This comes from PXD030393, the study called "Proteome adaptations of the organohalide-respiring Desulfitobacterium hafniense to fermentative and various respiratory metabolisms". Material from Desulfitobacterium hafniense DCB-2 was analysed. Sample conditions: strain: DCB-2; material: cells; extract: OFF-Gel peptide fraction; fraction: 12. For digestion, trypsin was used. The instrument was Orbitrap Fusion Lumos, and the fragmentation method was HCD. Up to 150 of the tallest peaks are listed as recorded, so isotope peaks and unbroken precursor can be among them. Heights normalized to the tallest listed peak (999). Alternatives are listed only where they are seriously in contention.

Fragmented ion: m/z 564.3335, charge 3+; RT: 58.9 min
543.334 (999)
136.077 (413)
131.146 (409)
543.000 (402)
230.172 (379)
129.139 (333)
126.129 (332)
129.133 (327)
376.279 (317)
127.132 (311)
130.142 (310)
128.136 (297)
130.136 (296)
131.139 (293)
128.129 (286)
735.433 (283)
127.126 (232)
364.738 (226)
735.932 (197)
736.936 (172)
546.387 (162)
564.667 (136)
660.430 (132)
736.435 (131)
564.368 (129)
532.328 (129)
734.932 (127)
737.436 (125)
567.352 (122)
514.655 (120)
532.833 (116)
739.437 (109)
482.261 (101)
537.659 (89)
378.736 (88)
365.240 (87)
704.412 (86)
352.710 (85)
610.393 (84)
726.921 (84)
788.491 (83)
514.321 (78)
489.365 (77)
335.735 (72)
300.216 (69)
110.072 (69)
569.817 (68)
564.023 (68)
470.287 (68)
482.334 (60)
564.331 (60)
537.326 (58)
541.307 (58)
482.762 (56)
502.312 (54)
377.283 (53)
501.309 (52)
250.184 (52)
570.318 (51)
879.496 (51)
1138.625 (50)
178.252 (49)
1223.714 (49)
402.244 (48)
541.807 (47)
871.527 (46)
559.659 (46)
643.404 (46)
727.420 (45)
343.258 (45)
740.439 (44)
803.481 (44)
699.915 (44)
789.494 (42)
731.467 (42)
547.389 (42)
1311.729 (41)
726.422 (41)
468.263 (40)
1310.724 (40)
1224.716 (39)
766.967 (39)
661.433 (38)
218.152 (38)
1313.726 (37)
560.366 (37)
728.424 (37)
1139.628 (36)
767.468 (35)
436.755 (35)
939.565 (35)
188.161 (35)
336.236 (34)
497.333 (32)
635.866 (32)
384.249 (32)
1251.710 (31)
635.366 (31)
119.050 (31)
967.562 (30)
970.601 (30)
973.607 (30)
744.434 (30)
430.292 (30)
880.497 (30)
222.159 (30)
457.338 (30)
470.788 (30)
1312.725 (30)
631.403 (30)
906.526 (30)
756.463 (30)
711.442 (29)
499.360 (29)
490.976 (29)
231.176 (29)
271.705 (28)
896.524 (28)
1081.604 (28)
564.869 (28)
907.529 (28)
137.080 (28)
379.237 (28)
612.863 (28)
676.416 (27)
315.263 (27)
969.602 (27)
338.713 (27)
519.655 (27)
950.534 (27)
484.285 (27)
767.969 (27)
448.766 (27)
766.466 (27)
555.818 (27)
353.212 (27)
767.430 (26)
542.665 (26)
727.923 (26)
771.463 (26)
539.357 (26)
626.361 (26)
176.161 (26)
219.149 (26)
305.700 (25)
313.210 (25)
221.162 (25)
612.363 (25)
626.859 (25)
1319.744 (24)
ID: [+229.1629]-LRQEM[+15.9949]GANGLK[+229.1629] (0.99)
Modified residues: a TMT 6/10/11-plex tag on the N-terminus, oxidation on M5 and a TMT 6/10/11-plex tag on K11
Elemental formula: C66[13C]8H129N19[15N]2O21S
Theoretical neutral mass: 1689.9602 Da
Error: +10.9 ppm
Explained intensity: 47%
Bond coverage: 9 of 10
Source protein: Glycosyl transferase group 1 (Dhaf_4496, B8FWJ9)
Location: 338-348
Organism: Desulfitobacterium hafniense
Observed mass: 1689.979 Da
Order not fixed by the main ion series: Q3-E4
Interpreted peaks:
y1 +K[+229.1629]: 376.279
y2 +L: 489.365
y3 +G: 546.387
y4 +N: 660.430
y5 +A: 731.467
y6 +G: 788.491
y7++ +M[+15.9949]: 468.263
b1 +[+229.1629]-L: 343.258
b2 +R: 499.360
b2++: 250.184
b4 +QE: 756.463
b4++: 378.736
y4-NH3: 643.404
y6-NH3: 771.463
y7-CH4SO: 871.527
b2-NH3: 482.334
b3-NH3: 610.393
b3-NH3++: 305.700
b4-NH3: 739.437
b6-CH4SO: 896.524
b7-CH4SO: 967.562
b8-CH4SO: 1081.604
b9-CH4SO: 1138.625
b10-CH4SO: 1251.710
a1: 315.263
precursor-CH4SO+++: 543.000
precursor+++: 564.331
whole tag: 230.172
tag reporter: 126.129
tag reporter: 127.126
tag reporter: 127.132
tag reporter: 128.129
tag reporter: 128.136
tag reporter: 129.133
tag reporter: 129.139
tag reporter: 130.136
tag reporter: 130.142
tag reporter: 131.139
tag reporter: 131.146
whole tag iso1: 231.176
y1 iso1: 377.283
b4++ iso1: 379.237
y3 iso1: 547.389
y4 iso1: 661.433
b4-NH3 iso1: 740.439
y6 iso1: 789.494
b9-CH4SO iso1: 1139.628